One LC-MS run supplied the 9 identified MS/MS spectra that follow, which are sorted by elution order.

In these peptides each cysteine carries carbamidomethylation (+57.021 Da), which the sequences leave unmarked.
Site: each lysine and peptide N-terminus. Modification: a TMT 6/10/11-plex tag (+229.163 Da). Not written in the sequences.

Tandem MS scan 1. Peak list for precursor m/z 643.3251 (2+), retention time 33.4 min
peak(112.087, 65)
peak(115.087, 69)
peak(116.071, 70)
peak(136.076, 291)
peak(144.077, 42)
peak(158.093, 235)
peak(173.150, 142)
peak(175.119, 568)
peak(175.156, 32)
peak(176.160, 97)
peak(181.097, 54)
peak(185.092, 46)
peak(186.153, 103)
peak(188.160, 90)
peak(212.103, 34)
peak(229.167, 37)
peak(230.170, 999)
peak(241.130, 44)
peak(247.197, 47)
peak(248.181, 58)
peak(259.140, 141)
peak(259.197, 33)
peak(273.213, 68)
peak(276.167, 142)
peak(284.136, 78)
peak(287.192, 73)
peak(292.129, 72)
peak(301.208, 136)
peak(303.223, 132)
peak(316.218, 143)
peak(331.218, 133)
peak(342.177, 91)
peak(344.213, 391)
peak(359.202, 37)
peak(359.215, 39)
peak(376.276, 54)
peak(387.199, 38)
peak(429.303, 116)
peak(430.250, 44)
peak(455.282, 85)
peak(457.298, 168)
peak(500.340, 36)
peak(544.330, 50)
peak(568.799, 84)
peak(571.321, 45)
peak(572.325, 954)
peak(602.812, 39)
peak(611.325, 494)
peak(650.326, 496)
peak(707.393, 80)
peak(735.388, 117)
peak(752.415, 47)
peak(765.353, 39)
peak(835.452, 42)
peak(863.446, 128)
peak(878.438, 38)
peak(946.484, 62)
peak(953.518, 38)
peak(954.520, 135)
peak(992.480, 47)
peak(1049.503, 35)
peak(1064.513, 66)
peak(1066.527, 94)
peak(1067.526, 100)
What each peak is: [(175.119, "y1"), (276.167, "y2"), (344.213, "b1"), (457.298, "b2"), (572.325, "b3"), (735.388, "b4"), (863.446, "b5"), (158.093, "y1-NH3"), (259.140, "y2-NH3"), (359.202, "y3-CH4SO"), (650.326, "y5-CH4SO"), (765.353, "y6-CH4SO"), (878.438, "y7-CH4SO"), (946.484, "b6-CH4SO"), (992.480, "b6-H2O"), (316.218, "a1"), (429.303, "a2"), (544.330, "a3"), (707.393, "a4"), (835.452, "a5"), (611.325, "precursor-CH4SO++"), (292.129, "YQ internal"), (112.087, "Imm-R-NH3"), (136.076, "Imm-Y"), (230.170, "cleaved tag")]
Top candidate: NLDYQM[Oxidation]TR
Confidence: confident
Other possibilities: none close
Calculated monoisotopic mass: 1284.6335 Da
Explained intensity: 69%
From protein: Small ribosomal subunit protein uS2 (EHUX00137_LOCUS29396, R1E369)
Protein's organism: Emiliania huxleyi

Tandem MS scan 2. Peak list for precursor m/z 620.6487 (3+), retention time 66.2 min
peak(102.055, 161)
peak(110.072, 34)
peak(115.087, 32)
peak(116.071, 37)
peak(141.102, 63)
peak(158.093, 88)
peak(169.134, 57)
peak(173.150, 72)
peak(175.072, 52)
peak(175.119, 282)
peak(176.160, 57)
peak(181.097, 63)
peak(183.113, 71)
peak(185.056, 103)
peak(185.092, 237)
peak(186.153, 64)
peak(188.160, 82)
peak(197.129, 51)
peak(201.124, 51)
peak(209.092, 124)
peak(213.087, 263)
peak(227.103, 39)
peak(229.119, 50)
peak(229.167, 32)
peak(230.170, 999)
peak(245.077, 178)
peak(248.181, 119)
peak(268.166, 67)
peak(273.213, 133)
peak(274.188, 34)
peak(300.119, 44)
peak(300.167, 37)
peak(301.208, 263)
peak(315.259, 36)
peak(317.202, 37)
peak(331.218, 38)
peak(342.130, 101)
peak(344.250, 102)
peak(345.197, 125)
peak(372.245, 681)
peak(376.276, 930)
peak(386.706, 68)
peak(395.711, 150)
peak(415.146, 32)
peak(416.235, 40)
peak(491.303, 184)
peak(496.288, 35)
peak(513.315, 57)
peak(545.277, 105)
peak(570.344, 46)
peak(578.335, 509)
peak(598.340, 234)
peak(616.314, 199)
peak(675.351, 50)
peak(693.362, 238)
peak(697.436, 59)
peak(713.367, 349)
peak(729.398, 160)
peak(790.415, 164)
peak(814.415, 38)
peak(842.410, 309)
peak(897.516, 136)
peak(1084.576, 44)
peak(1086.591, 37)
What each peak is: [(376.276, "y1"), (491.303, "y2"), (578.335, "y3"), (693.362, "y4"), (790.415, "y5"), (395.711, "y5++"), (301.208, "b1"), (372.245, "b2"), (598.340, "b4"), (713.367, "b5"), (842.410, "b6"), (675.351, "y4-H2O"), (386.706, "y5-H2O++"), (273.213, "a1"), (344.250, "a2"), (570.344, "a4"), (814.415, "a6"), (185.092, "PD-CO internal"), (201.124, "EV-CO internal"), (209.092, "PE-H2O internal"), (213.087, "PD internal"), (227.103, "PE internal"), (229.119, "EV internal"), (245.077, "ED internal"), (300.119, "PDS internal"), (342.130, "PED internal"), (415.146, "PDSD internal"), (102.055, "Imm-E"), (230.170, "cleaved tag")]
Top candidate: AAPEDEVEPDSDK
Confidence: confident
Other possibilities: none close
Calculated monoisotopic mass: 1858.9202 Da
Explained intensity: 72%

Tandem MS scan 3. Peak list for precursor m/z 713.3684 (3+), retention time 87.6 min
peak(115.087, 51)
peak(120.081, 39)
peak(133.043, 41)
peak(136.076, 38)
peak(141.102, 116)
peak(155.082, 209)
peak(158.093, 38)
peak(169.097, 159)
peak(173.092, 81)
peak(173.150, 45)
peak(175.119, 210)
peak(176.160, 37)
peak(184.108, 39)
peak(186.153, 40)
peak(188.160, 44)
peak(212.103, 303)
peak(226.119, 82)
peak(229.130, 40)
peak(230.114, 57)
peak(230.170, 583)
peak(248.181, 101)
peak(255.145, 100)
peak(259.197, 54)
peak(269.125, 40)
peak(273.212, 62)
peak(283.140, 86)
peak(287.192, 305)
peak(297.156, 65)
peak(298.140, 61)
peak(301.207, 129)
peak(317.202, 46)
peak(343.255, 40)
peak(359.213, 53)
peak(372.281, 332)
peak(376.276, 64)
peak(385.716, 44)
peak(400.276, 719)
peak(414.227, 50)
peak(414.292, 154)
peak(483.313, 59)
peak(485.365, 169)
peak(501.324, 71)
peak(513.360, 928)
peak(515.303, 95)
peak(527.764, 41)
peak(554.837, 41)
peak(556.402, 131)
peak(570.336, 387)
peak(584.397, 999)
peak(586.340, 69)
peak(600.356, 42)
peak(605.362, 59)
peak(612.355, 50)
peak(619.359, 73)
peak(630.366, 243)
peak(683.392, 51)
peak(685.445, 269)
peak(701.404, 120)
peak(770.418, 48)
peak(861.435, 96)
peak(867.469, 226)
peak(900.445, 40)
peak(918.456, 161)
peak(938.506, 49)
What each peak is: [(175.119, "y1"), (570.336, "y5"), (770.418, "y7"), (385.716, "y7++"), (867.469, "y8"), (938.506, "y9"), (301.207, "b1"), (414.292, "b2"), (501.324, "b3"), (630.366, "b4"), (701.404, "b5"), (861.435, "b6"), (918.456, "b7"), (158.093, "y1-NH3"), (483.313, "b3-H2O"), (612.355, "b4-H2O"), (683.392, "b5-H2O"), (900.445, "b7-H2O"), (273.212, "a1"), (212.103, "GPG internal"), (269.125, "GPGG internal"), (283.140, "PGGA internal"), (297.156, "PQA internal"), (298.140, "PAE internal"), (133.043, "Imm-C(cam)"), (230.170, "cleaved tag")]
Top candidate: ALSEACGPGGAAPAEPQAVR
Confidence: confident
Other possibilities: none close
Calculated monoisotopic mass: 2137.0789 Da
Explained intensity: 37%

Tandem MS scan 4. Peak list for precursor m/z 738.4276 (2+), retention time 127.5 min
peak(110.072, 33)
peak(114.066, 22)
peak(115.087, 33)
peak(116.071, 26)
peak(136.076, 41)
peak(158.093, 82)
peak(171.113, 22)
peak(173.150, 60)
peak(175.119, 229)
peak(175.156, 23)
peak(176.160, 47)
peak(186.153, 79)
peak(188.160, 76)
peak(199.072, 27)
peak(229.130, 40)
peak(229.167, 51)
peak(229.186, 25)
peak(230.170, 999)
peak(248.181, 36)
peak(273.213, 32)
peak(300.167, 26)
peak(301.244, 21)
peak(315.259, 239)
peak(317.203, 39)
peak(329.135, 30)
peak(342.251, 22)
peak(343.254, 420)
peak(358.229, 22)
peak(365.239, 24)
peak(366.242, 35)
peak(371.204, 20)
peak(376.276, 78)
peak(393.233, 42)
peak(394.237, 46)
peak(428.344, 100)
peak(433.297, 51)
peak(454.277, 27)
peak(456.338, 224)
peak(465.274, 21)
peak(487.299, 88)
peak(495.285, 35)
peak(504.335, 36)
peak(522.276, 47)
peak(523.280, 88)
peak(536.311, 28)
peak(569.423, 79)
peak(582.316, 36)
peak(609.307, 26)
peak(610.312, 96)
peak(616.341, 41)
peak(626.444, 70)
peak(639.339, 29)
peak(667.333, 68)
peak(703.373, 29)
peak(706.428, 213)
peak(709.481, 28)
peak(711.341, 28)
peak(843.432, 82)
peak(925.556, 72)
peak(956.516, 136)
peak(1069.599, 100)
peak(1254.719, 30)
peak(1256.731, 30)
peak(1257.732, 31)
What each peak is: [(175.119, "y1"), (487.299, "y5"), (616.341, "y6"), (703.373, "y7"), (343.254, "b1"), (456.338, "b2"), (569.423, "b3"), (626.444, "b4"), (158.093, "y1-NH3"), (229.130, "y2-NH3"), (300.167, "y3-NH3"), (371.204, "y4-NH3"), (843.432, "y9-CH4SO"), (956.516, "y10-CH4SO"), (1069.599, "y11-CH4SO"), (709.481, "b5-CH4SO"), (925.556, "b7-CH4SO"), (315.259, "a1"), (428.344, "a2"), (706.428, "precursor-CH4SO++"), (230.170, "cleaved tag")]
Top candidate: LILGM[Oxidation]SEVAAAR
Confidence: confident
Other possibilities: none close
Calculated monoisotopic mass: 1474.8380 Da
Explained intensity: 66%

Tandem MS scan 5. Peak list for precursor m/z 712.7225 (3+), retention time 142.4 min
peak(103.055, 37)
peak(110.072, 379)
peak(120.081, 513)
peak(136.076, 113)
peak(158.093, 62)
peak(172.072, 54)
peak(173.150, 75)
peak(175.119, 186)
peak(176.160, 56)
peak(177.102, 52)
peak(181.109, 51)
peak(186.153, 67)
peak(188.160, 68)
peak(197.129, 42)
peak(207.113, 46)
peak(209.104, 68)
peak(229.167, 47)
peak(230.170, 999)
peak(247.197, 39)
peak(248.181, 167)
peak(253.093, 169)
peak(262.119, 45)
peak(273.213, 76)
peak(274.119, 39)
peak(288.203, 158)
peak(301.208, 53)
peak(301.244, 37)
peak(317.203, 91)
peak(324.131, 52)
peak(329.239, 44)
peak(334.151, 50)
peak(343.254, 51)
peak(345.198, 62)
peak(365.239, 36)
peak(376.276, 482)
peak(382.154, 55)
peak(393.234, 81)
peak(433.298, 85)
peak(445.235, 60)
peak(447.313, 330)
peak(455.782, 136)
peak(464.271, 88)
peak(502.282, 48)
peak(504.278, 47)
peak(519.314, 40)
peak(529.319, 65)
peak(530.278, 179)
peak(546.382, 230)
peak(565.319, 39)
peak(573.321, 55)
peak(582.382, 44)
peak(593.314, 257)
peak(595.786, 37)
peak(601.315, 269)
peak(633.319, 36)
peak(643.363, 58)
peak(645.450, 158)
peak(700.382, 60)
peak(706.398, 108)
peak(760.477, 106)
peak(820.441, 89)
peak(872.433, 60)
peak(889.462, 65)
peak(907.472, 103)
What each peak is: [(376.276, "y1"), (447.313, "y2"), (546.382, "y3"), (645.450, "y4"), (760.477, "y5"), (393.234, "b1"), (464.271, "b2"), (593.314, "b3"), (706.398, "b4"), (820.441, "b5"), (907.472, "b6"), (889.462, "b6-H2O"), (872.433, "b14-NH3++"), (365.239, "a1"), (565.319, "a3"), (181.109, "AH-CO internal"), (209.104, "AH internal"), (253.093, "HD internal"), (262.119, "FN internal"), (324.131, "AHD internal"), (110.072, "Imm-H"), (120.081, "Imm-F"), (136.076, "Imm-Y"), (230.170, "cleaved tag")]
Top candidate: YAELNSFNAHDVVAK
Confidence: confident
Other possibilities: none close
Calculated monoisotopic mass: 2135.1417 Da
Explained intensity: 61%
From protein: Light harvesting protein (Lhcf2, R1ED82)
Protein's organism: Emiliania huxleyi

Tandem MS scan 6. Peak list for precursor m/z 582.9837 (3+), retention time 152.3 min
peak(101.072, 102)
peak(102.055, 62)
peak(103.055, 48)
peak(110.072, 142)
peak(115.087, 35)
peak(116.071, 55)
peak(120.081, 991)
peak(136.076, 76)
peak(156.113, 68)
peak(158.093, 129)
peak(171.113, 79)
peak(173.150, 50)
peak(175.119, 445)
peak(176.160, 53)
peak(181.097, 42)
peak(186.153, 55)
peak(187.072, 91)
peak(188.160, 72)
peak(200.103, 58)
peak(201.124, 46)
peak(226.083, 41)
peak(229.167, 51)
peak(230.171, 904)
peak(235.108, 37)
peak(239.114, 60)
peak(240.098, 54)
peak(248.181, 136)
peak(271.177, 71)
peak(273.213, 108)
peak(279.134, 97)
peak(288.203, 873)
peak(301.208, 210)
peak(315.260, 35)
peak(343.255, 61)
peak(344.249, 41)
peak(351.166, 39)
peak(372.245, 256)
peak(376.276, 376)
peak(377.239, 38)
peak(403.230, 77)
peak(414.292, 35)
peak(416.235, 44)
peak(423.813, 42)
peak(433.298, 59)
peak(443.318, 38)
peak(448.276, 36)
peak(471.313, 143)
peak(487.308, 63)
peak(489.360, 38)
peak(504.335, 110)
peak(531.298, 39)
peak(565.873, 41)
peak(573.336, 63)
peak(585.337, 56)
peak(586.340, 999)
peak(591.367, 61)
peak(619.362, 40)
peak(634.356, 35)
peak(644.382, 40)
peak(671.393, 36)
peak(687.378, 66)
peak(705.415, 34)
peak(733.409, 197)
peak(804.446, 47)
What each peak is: [(175.119, "y1"), (288.203, "y2"), (403.230, "y3"), (573.336, "y5"), (687.378, "y6"), (301.208, "b1"), (372.245, "b2"), (471.313, "b3"), (586.340, "b4"), (733.409, "b5"), (804.446, "b6"), (158.093, "y1-NH3"), (271.177, "y2-NH3"), (273.213, "a1"), (344.249, "a2"), (443.318, "a3"), (705.415, "a5"), (171.113, "AV internal"), (200.103, "AQ internal"), (101.072, "Imm-Q"), (120.081, "Imm-F"), (230.171, "cleaved tag")]
Top candidate: AAVDFAQQNGLDLR
Confidence: confident
Other possibilities: none close
Calculated monoisotopic mass: 1745.9263 Da
Explained intensity: 69%
From protein: NAD-dependent epimerase/dehydratase domain-containing protein (EMIHUDRAFT_108568, R1DY53)
Protein's organism: Emiliania huxleyi

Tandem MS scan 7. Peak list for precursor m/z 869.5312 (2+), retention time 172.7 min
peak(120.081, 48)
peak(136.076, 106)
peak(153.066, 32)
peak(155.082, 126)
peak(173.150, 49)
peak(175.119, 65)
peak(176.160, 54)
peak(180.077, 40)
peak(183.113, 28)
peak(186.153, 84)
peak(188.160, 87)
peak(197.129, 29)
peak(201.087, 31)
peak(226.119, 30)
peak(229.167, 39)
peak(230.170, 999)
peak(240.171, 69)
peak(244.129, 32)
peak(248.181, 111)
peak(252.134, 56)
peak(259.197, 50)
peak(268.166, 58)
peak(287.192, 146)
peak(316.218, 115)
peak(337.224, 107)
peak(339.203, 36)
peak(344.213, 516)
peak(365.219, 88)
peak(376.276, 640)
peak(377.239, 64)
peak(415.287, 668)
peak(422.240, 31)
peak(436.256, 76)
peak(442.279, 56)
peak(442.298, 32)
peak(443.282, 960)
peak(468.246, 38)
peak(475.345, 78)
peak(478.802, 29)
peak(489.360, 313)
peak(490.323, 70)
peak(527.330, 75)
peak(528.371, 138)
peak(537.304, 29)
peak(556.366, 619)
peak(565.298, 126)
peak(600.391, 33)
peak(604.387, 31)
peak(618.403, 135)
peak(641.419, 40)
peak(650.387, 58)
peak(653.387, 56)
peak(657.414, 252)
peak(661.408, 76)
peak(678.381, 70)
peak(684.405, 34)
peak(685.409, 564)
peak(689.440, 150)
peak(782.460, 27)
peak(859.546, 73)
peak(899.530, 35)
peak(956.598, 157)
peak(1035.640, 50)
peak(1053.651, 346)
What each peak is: [(376.276, "y1"), (489.360, "y2"), (618.403, "y3"), (689.440, "y4"), (859.546, "y6"), (956.598, "y7"), (478.802, "y7++"), (1053.651, "y8"), (527.330, "y8++"), (287.192, "b1"), (344.213, "b2"), (443.282, "b3"), (556.366, "b4"), (685.409, "b5"), (782.460, "b6"), (600.391, "y3-H2O"), (1035.640, "y8-H2O"), (259.197, "a1"), (316.218, "a2"), (415.287, "a3"), (528.371, "a4"), (657.414, "a5"), (155.082, "PG internal"), (201.087, "AE internal"), (252.134, "PPG internal"), (268.166, "PGI internal"), (339.203, "PGIA internal"), (365.219, "PPGI internal"), (436.256, "PPGIA internal"), (468.246, "PGIAE internal"), (565.298, "PPGIAE internal"), (230.170, "cleaved tag")]
Top candidate: GGVLEPPGIAEIK
Confidence: confident
Other possibilities: none close
Calculated monoisotopic mass: 1737.0442 Da
Explained intensity: 81%

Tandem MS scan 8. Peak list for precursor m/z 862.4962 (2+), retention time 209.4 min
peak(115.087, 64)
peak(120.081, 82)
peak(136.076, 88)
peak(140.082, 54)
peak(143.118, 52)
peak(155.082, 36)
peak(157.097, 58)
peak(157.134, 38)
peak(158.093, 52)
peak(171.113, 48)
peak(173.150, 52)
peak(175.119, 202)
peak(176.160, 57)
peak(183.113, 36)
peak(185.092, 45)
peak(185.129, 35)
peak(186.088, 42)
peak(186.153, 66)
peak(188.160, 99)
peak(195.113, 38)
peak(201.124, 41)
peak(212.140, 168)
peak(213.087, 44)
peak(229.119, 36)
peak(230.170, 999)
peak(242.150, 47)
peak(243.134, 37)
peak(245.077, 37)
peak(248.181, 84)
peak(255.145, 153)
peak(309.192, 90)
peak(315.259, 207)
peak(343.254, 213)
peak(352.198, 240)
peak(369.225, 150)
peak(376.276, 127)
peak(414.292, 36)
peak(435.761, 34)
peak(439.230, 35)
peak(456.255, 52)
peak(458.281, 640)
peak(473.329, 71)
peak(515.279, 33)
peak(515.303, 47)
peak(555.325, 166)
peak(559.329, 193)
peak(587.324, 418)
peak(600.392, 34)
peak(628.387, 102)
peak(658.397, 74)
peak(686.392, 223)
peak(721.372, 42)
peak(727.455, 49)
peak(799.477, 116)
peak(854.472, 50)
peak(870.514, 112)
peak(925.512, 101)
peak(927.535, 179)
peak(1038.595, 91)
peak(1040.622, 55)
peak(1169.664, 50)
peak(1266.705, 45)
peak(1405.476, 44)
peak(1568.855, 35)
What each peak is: [(175.119, "y1"), (369.225, "y3"), (456.255, "y4"), (555.325, "y5"), (854.472, "y8"), (925.512, "y9"), (1038.595, "y10"), (1266.705, "y12"), (343.254, "b1"), (458.281, "b2"), (587.324, "b3"), (686.392, "b4"), (799.477, "b5"), (870.514, "b6"), (927.535, "b7"), (1040.622, "b8"), (1169.664, "b9"), (158.093, "y1-NH3"), (255.145, "y2-NH3"), (352.198, "y3-NH3"), (439.230, "y4-NH3"), (315.259, "a1"), (559.329, "a3"), (658.397, "a4"), (143.118, "GI-CO internal"), (157.097, "SP-CO internal"), (157.134, "LA-CO internal"), (171.113, "GI internal"), (185.092, "SP internal"), (185.129, "LA internal"), (195.113, "PP internal"), (201.124, "EV-CO internal"), (229.119, "EV internal"), (242.150, "LAG internal"), (243.134, "IE internal"), (245.077, "DE internal"), (230.170, "cleaved tag")]
Top candidate: LDEVLAGIEVSPPR
Confidence: confident
Other possibilities: none close
Calculated monoisotopic mass: 1722.9719 Da
Explained intensity: 76%

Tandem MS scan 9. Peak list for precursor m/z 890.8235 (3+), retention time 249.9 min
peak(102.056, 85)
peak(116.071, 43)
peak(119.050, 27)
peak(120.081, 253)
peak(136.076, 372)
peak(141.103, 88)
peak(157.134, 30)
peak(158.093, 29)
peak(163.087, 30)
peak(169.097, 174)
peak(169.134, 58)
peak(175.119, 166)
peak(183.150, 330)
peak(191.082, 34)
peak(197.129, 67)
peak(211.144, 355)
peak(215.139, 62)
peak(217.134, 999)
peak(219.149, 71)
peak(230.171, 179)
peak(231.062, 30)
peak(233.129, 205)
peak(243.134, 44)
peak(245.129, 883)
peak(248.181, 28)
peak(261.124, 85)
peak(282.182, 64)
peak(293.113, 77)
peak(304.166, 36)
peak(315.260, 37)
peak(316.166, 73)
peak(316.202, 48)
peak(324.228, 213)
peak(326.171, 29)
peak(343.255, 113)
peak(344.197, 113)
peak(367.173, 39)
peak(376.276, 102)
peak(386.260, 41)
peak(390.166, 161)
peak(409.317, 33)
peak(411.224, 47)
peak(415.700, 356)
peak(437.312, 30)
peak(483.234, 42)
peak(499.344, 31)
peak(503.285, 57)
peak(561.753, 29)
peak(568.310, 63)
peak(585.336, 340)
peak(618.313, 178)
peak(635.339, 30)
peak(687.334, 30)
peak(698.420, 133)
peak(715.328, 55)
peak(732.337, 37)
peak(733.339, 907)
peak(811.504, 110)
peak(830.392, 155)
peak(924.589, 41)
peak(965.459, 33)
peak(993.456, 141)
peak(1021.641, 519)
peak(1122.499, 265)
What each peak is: [(175.119, "y1"), (585.336, "y5"), (698.420, "y6"), (811.504, "y7"), (924.589, "y8"), (1021.641, "y9"), (343.255, "b1"), (503.285, "b2"), (618.313, "b3"), (733.339, "b4"), (830.392, "b5"), (993.456, "b6"), (1122.499, "b7"), (158.093, "y1-NH3"), (568.310, "y5-NH3"), (715.328, "b4-H2O"), (315.260, "a1"), (965.459, "a6"), (141.103, "AP-CO internal"), (169.097, "AP internal"), (169.134, "VP-CO internal"), (183.150, "PL-CO internal"), (197.129, "VP internal"), (211.144, "PL internal"), (215.139, "EI-CO internal"), (217.134, "PF-CO internal"), (231.062, "DD internal"), (233.129, "PY-CO internal"), (243.134, "EI internal"), (245.129, "PF internal"), (261.124, "PY internal"), (282.182, "IAP internal"), (293.113, "YE internal"), (316.166, "APF internal"), (324.228, "PLL internal"), (344.197, "PFV internal"), (390.166, "PYE internal"), (411.224, "EIAP internal"), (437.312, "PLLL internal"), (102.056, "Imm-E"), (120.081, "Imm-F"), (136.076, "Imm-Y"), (230.171, "cleaved tag")]
Top candidate: LCDDPYEIAPFVPLLLPALER
Confidence: confident
Other possibilities: none close
Calculated monoisotopic mass: 2669.4342 Da
Explained intensity: 88%

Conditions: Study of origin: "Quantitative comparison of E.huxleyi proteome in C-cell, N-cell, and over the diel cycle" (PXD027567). Sample source (organism): Emiliania huxleyi. The proteins had been digested by trypsin. These are HCD spectra acquired on Q Exactive HF.